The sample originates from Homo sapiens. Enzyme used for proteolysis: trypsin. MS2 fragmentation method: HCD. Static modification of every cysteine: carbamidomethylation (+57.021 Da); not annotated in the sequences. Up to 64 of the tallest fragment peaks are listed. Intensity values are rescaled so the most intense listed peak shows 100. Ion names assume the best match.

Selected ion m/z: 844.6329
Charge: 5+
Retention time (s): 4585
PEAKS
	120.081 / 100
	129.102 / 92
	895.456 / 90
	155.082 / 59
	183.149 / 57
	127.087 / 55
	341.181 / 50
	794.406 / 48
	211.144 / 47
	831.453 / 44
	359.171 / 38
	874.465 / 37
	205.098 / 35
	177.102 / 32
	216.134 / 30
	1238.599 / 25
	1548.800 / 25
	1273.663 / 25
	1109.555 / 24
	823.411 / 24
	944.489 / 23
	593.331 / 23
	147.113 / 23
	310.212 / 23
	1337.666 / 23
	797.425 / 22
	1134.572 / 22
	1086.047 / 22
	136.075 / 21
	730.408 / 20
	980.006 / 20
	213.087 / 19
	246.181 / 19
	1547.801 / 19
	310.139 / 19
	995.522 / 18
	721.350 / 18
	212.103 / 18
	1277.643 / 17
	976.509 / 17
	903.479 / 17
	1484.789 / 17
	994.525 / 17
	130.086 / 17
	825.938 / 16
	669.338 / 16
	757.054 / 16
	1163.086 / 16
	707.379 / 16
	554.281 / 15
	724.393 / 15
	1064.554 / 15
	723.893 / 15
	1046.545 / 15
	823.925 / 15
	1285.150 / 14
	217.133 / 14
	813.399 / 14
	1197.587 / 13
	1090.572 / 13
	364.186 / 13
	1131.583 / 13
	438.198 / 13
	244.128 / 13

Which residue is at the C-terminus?
K, that is, lysine.

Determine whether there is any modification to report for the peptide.
Yes; oxidation on M37.

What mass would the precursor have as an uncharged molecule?
Evaluating 5 × (m/z − 1.00728) gives 4218.128 Da.

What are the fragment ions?
immonium F (120.08); y1-H2O (129.10); y8 (895.46); int(GP) (155.08); int(PL-CO) (183.15); int(GP-CO) (127.09); int(KDP) (341.18); y7 (794.41); int(PL) (211.14); y8-CH4SO (831.45); b4 (359.17); b17++ (874.47); b2 (205.10); a2 (177.10); int(SK) (216.13); y11 (1238.60); y14 M+1 (1548.80); y12-CH4SO (1273.66); y10 (1109.56); y17++ (944.49); y5 (593.33); y1 (147.11); int(PLV) (310.21); y12 (1337.67); y21++ (1134.57); y20++ (1086.05); y7-CH4SO (730.41); y18++ (980.01); int(DP) (213.09); y2 (246.18); y14 (1547.80); int(PPD) (310.14); y9 M+1 (995.52); int(GPG) (212.10); b19++ (976.51); y9 (994.53); y1-NH3 (130.09); b16++ (825.94); y12++ (669.34); y22++ (1163.09); y6 (707.38); int(PIVED) (554.28); b21-H2O++ (1064.55); y24++ (1285.15); int(KD) (244.13)

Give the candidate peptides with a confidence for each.
FGPGPPCVSKPLVAKDPFGPPDAPDKPIVEDVTSNSM(+15.99)LVK [very strong]

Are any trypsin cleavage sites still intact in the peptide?
Yes, 1; the enzyme did not cut after K15.

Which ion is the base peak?
The peak at m/z 120.081 is assigned to immonium F, which represents the immonium ion of phenylalanine.

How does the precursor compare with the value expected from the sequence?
-2.4 ppm, based on a calculated m/z of 844.6349.